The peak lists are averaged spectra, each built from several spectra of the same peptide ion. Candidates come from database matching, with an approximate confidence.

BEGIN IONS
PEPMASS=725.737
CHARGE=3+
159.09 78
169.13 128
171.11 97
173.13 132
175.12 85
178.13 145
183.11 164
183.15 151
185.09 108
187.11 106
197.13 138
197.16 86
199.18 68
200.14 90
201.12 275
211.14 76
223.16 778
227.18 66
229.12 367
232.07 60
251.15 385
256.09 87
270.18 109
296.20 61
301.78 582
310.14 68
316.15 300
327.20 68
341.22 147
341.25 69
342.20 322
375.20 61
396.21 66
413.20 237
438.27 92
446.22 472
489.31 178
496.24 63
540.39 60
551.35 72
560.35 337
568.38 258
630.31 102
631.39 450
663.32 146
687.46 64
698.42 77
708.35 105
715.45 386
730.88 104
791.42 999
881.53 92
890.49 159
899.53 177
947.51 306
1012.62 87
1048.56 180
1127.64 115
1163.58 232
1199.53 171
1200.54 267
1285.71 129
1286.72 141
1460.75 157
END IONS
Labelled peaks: y4 at 489.31, y5 at 560.35, y6 at 631.39, y7 at 791.42, y7^2 at 396.21, y8 at 890.49, y9 at 947.51, y10 at 1048.56, y11 at 1163.58, y14 at 1460.75, y14^2 at 730.88, b3 at 341.25, b5 at 568.38, b6 at 715.45, b8 at 899.53, b9 at 1012.62, b10 at 1127.64, b12 at 1285.71, b2-NH3 at 211.14, b4-NH3 at 438.27, b5-NH3 at 551.35, b6-NH3 at 698.42, b8-H2O at 881.53, a5 at 540.39, a6 at 687.46, SI-CO internal at 173.13, SI-H2O internal at 183.11, PS internal at 185.09, SV internal at 187.11, SI internal at 201.12, ID internal at 229.12, C[+57.0215]A internal at 232.07, SID internal at 316.15, VLN internal at 327.20, LNI internal at 341.22, NIF internal at 375.20, PSID internal at 413.20, b12 iso1 at 1286.72
Likeliest peptide: KVLNIFPSIDTGVC[+57.0215]AASVRK (prob. 99%)
Chemical formula: C96H163N27O28S; Explained intensity: 59%; Bond coverage: 12 of 19; Protein match: Thiol peroxidase (tpx, P0A862); Protein positions: 48-67; Organism: Escherichia coli; Order not fixed by the main ion series: K1-L3, N4-I5, P7-S8, S17-K20

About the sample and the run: Species of origin: Escherichia coli. Precursors were fragmented using HCD.